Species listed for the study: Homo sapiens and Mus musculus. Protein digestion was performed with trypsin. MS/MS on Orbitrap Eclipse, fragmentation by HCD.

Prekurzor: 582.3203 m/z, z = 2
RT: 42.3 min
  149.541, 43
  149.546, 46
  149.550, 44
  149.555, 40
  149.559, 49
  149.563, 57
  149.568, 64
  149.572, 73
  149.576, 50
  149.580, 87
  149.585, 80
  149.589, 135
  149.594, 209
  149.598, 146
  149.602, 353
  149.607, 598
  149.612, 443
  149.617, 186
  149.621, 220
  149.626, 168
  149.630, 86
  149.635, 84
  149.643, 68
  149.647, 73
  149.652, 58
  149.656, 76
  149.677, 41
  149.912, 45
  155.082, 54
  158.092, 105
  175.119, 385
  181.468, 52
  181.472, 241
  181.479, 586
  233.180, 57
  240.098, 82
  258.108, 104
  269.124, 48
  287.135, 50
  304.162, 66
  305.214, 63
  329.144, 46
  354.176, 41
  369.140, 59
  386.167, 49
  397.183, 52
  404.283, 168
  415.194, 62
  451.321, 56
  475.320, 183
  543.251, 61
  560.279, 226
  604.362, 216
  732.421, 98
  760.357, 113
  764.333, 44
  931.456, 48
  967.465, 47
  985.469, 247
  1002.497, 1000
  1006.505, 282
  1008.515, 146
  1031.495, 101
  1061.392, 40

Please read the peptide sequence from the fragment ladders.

Precursor neutral mass is 1162.626 Da (m/z 582.3203, charge state 2+).

y ladder (C-terminus first), start = water + proton (19.018):
y1 175.119: +156.101 = R
y2 304.162: +129.043 = E
y4 560.279: +256.117 = maybe Q + Q
y6 760.357: +200.078 = a gap that could be A + E
End of the y ladder to MH+: 403.28 = V with the terminal +304.21

Stepping through the b ions from the N-terminus, beginning from a proton (1.007):
b1 404.283: +403.276 = V with the terminal +304.21
b2 475.320: +71.037 = A
b3 604.362: +129.042 = E
b4 732.421: +128.059 = Q
MH+ - H2O - last b ion: 413.20 = an unread stretch

Across the two ladders, b 732.421 to the complement of y 304.162: 128.06 = Q

The peptide assignment is (tmtpro)-VAEQQER, for which the calculated mass is 1162.627 Da.

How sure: 98%
Identified fragments:
  158.092 y1-NH3
  175.119 y1
  287.135 y2-NH3
  304.162 y2
  305.214 tag ion
  404.283 b1
  415.194 y3-NH3
  475.320 b2
  543.251 y4-NH3
  560.279 y4
  604.362 b3
  732.421 b4
  760.357 y6